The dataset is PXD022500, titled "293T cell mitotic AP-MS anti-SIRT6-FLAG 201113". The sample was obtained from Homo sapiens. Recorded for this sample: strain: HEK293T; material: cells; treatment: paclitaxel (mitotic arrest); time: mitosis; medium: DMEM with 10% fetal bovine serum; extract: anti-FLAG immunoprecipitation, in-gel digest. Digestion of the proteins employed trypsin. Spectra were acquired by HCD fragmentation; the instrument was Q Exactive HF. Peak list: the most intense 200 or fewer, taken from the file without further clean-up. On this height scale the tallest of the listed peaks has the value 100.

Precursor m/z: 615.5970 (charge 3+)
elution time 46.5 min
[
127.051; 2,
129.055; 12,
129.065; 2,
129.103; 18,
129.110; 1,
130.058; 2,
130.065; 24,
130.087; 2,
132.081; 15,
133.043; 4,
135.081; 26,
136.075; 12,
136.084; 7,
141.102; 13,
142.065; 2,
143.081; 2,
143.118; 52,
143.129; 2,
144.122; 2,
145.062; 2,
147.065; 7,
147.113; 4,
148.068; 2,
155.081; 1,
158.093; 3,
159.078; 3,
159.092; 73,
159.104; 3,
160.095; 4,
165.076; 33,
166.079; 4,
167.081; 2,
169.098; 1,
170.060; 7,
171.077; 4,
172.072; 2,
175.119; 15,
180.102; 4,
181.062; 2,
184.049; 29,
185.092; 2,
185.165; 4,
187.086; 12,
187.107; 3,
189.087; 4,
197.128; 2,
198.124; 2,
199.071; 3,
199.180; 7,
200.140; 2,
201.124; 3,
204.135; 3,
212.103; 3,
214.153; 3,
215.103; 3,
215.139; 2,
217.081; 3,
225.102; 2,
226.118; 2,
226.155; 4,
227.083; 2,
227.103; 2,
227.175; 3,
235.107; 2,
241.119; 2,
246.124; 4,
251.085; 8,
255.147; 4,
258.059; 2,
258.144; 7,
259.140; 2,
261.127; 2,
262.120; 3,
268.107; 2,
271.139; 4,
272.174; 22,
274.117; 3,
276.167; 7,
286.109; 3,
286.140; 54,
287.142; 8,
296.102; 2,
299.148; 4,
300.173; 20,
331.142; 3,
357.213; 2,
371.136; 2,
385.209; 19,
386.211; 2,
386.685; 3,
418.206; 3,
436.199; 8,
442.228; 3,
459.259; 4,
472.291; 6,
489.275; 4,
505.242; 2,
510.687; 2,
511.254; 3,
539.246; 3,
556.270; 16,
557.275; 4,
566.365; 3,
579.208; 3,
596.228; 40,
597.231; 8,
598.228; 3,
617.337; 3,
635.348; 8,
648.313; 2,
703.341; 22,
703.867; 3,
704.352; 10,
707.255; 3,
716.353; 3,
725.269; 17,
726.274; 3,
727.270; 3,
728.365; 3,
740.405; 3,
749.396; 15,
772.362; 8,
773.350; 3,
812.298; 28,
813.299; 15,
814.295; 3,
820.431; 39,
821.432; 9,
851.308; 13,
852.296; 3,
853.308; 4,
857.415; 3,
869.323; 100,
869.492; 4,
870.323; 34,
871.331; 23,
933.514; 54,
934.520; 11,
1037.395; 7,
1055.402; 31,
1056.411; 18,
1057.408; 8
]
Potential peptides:
1. [+57.0215]-LDVGNFSWGSEC[+57.0215]C[+57.0215]TR (0.70)
2. LD[+57.0215]VGNFSWGSEC[+57.0215]C[+57.0215]TR (0.05)
Neutral mass: 1843.769 Da
Peak annotations (top candidate): y1 at 175.119, y2 at 276.167, y3 at 436.199, y4 at 596.228, y5 at 725.269, y6 at 812.298, y7 at 869.323, y8 at 1055.402, b2 at 286.140, b3 at 385.209, b4 at 442.228, b5 at 556.270, b6 at 703.341, y1-17 at 158.093, y2-17 at 259.140, y5-18 at 707.255, y7-18 at 851.308, y7-17 at 852.296, y8-18 at 1037.395, b5-17 at 539.246, b7-18 at 772.362, b7-17 at 773.350, a1 at 143.118, a2 at 258.144, a3 at 357.213, GS-18 internal at 127.051, GS internal at 145.062, GN internal at 172.072, DV-28 internal at 187.107, SE-28 internal at 189.087, SE-18 internal at 199.071, DV internal at 215.103, SE internal at 217.081, FS internal at 235.107, SW-28 internal at 246.124, NF internal at 262.120, VGN internal at 271.139, SW internal at 274.117, SWG internal at 331.142, VGNF internal at 418.206, immonium C(cam) at 133.043, immonium W at 159.092, a1 isotope at 144.122, immonium W isotope at 160.095, b2 isotope at 287.142, b3 isotope at 386.211, b5 isotope at 557.275, y4 isotope at 597.231, y5 isotope at 726.274, y6 isotope at 813.299, y7 isotope at 870.323, y7 2nd isotope at 871.331, y8 isotope at 1056.411, y8 2nd isotope at 1057.408